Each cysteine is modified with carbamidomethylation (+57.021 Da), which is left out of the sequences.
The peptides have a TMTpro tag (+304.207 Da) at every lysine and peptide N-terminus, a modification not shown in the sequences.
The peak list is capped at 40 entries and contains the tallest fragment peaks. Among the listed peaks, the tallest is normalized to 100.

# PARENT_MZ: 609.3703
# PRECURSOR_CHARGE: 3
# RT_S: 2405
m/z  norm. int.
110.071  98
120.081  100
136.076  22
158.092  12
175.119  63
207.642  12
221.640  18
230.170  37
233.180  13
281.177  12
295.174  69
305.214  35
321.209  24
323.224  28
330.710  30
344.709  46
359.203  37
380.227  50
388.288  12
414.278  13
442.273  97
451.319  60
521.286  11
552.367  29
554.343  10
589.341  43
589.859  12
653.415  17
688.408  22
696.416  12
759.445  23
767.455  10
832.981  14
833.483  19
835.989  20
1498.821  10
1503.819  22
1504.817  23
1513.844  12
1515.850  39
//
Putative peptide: QKNQAVNFLR
Match probability: 90%
Next best: none in contention
Formula: C69[13C]14H138N20[15N]4O21 | Share of listed intensity explained: 20% | Bonds covered: 4 of 9 | Source protein: Charged multivesicular body protein 1b (CHMP1B, Q7LBR1) | Species: Homo sapiens
Peak labels:
| m/z | ion |
|---|---|
| 120.08 | imm(F) |
| 158.09 | y1-NH3 |
| 175.12 | y1 |
| 305.21 | cleaved tag |
| 554.34 | b4 2+ |
| 589.86 | b5 2+ |
| 696.42 | b7 2+ |
Looks chimeric with: HFVALSTNTTK (3+, m/z 609.69): y1 451.32, y2 552.37, b2 589.34, y3 653.42, b3 688.41, b4 759.45, y4 767.46

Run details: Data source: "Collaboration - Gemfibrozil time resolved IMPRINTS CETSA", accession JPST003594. Sampled organism(s): Homo sapiens. Sample details: strain: PC3; fraction: 18. Proteins were digested with trypsin. Spectra were recorded on Q Exactive using HCD fragmentation.